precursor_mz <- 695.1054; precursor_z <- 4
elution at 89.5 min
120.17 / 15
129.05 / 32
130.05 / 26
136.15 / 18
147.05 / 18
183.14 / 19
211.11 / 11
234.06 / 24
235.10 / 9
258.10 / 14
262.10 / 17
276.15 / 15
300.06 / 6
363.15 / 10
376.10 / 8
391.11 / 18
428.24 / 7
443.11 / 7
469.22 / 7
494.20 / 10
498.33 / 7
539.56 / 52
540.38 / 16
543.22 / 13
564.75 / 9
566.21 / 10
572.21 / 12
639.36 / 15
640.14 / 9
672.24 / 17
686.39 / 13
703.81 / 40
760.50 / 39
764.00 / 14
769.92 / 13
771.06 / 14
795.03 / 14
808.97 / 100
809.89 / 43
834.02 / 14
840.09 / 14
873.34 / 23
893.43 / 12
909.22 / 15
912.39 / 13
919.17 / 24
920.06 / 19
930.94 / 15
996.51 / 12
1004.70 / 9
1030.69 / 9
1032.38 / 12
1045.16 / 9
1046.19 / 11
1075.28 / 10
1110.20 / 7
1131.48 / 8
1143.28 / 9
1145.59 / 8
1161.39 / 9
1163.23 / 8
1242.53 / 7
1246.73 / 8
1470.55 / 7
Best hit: NFEVKADDLEPIEELGRGAYGVVEK
Match probability: 90%
Elemental formula: C123H193N31O42
Mass error: +0.2 ppm
Intensity explained: 51%
Cleavages seen: 10 of 24
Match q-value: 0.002
Observed mass: 2776.392 Da
Residues the ladder does not order: N1-F2, V4-A6, D7-L9, E14-V23
Interpreted peaks: 147.05 = y(1)+ +K; 276.15 = y(2)+ +E; 639.36 = y(12)++; 703.81 = y(13)++ +E; 760.50 = y(14)++ +I; 808.97 = y(15)++ +P; 539.56 = y(15)+++; 873.34 = y(16)++ +E; 1045.16 = y(19)++ +DDL; 262.10 = b(2)+ +NF; 391.11 = b(3)+ +E; 1032.38 = b(9)+; 1161.39 = b(10)+ +E; 686.39 = b(12)++ +PI; 129.05 = y(1)-H2O+; 258.10 = y(2)-H2O+; 1131.48 = y(11)-NH3+; 672.24 = b(6)-NH3+; 1242.53 = b(23)-H2O++; 234.06 = a(2)+; 363.15 = a(3)+; 120.17 = imm F; 136.15 = imm Y

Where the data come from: Origin (species): Xenopus laevis. Sample details: material: egg extract; extract: biotinylated H3.3 N-terminal tail peptide pull-down, streptavidin beads. The protease here was trypsin. Fragmentation by HCD; spectra measured on Orbitrap Fusion. MS2 resolution: low (0.5 m/z tolerance).